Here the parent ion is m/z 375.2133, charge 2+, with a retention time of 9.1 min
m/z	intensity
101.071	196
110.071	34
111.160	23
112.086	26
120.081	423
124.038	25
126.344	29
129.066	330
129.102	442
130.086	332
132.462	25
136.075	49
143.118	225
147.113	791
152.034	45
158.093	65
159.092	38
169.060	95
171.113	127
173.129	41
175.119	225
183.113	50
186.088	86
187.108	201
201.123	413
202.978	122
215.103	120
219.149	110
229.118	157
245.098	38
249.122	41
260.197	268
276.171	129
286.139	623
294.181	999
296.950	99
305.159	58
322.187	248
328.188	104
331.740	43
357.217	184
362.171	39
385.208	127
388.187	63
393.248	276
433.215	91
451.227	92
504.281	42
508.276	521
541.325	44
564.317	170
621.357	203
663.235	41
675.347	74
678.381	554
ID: AGLDVFK
Confidence in the match: 0.99
Lower-ranked matches: none
Explained intensity: 73%; Bond coverage: 6 of 6; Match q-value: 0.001; Precursor neutral mass: 748.412 Da
Fragment matches:
101.071: a2
120.081: F immonium
129.066: b2
129.102: y1-H2O
130.086: y1-NH3
143.118: GL-CO internal
147.113: y1
171.113: GL internal
187.108: DV-CO internal
201.123: LD-CO internal
215.103: DV internal
229.118: LD internal
276.171: y2-H2O
286.139: GLD internal
294.181: y2
328.188: LDV internal
362.171: DVF internal
385.208: GLDV internal
393.248: y3
508.276: y4
621.357: y5
678.381: y6

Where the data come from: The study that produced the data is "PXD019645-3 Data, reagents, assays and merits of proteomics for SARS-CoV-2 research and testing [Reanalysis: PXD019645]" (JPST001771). Sample conditions: material: cells. The peptides result from digestion with trypsin. These spectra were measured on Orbitrap Fusion Lumos.